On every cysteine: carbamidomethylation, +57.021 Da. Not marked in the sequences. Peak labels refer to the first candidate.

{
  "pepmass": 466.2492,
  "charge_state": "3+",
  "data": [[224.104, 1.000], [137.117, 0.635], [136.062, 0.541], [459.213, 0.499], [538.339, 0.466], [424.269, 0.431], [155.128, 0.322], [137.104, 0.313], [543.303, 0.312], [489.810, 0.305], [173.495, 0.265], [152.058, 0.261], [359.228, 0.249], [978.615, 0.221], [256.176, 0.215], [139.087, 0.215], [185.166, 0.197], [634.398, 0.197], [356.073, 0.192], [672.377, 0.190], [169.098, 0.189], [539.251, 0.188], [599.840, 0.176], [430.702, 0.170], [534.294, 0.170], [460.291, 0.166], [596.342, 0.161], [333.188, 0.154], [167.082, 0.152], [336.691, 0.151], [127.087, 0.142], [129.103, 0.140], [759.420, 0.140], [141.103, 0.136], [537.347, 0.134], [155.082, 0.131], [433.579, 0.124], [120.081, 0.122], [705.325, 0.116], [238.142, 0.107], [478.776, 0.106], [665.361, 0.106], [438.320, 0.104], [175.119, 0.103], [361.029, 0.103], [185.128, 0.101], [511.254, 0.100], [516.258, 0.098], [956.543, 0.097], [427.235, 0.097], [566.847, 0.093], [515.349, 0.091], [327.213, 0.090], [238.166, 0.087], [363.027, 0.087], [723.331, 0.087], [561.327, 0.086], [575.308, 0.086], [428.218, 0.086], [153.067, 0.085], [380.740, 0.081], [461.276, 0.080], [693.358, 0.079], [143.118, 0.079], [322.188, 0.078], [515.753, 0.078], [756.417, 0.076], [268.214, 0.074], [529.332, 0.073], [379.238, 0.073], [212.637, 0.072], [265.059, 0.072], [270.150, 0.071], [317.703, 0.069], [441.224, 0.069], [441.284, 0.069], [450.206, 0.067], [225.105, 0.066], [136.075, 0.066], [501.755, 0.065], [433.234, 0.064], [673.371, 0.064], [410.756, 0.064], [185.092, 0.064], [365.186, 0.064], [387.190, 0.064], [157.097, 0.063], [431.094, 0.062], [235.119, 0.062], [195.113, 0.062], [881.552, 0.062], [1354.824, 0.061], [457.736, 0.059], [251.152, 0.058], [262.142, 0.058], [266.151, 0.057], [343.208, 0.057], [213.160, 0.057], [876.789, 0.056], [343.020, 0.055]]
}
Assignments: 155.128 is y(1) | 256.176 is y(2) | 327.213 is y(3) | 424.269 is y(4) | 212.637 is y(4)++ | 561.327 is y(5) | 881.552 is y(8) | 441.284 is y(8)++ | 978.615 is y(9) | 489.810 is y(9)++ | 538.339 is y(10)++ | 359.228 is y(10)+++ | 566.847 is y(11)++ | 265.059 is b(2) | 137.117 is y(1)-H2O | 238.166 is y(2)-H2O | 120.081 is y(2)-NH3++ | 529.332 is y(10)-H2O++ | 167.082 is b(2)-H3PO4 | 224.104 is b(3)-H3PO4 | 266.151 is internal PPA | 270.150 is internal PAT | 379.238 is internal PPAL | 515.349 is internal PPALK[+8.0142] | 225.105 is b(3)-H3PO4 iso1
Call: S[+79.9663]PGPPALK[+8.0142]HPATK[+8.0142] (0.99)
Molecular formula: C47[13C]12H98N13[15N]4O19P | Calculated mass: 1395.7246 Da | Error: +0.8 ppm | Bond coverage: 9 of 12 | Taxon: Homo sapiens | Observed mass: 1395.726 Da

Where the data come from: Taxonomy: Homo sapiens. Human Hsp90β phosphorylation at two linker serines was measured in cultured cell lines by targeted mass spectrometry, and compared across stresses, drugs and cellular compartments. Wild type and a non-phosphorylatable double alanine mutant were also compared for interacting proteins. MS used: Orbitrap Fusion.